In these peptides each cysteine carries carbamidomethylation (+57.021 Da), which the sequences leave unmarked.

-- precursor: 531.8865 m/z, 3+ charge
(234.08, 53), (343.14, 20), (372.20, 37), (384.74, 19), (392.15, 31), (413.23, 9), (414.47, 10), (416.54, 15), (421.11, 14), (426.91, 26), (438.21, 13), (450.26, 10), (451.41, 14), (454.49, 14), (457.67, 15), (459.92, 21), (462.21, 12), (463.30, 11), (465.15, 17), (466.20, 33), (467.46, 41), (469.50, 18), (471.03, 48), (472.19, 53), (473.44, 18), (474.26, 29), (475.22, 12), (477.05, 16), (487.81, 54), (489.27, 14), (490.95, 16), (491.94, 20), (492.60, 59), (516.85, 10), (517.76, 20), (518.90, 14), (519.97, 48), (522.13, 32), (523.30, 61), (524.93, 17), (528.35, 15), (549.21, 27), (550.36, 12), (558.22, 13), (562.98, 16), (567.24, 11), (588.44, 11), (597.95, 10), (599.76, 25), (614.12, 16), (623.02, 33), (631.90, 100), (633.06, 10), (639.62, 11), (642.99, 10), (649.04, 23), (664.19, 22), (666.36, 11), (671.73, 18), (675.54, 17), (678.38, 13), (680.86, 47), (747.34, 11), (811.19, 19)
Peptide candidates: {"RS(+79.97)KSEDM(+15.99)DSVESK": "tentative", "RSKS(+79.97)EDM(+15.99)DSVESK": "tentative"}
Source protein: Activating transcription factor 7-interacting protein 1 (Atf7ip, Q7TT18)
Residues: 590-602
Neutral mass: 1592.638 Da
Assignments under the best match:
  234.08 y2 +SK
  462.21 y4 +VE
  549.21 y5 +S
  664.19 y6 +D
  811.19 y7 +M(+15.99)
  528.35 y9^2 +ED
  392.15 b6^2
  523.30 b8^2 +M(+15.99)D
  680.86 b11^2 +SVE
  517.76 b9-H3PO4^2
  631.90 b11-H3PO4^2
  550.36 y5+i

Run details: Sample: Mus musculus. Recorded for this sample: strain: JAWS II; extract: TiO2 phosphopeptide enrichment. Spectra were acquired on LTQ Orbitrap Elite. Fragment m/z values are accurate only to about 0.5.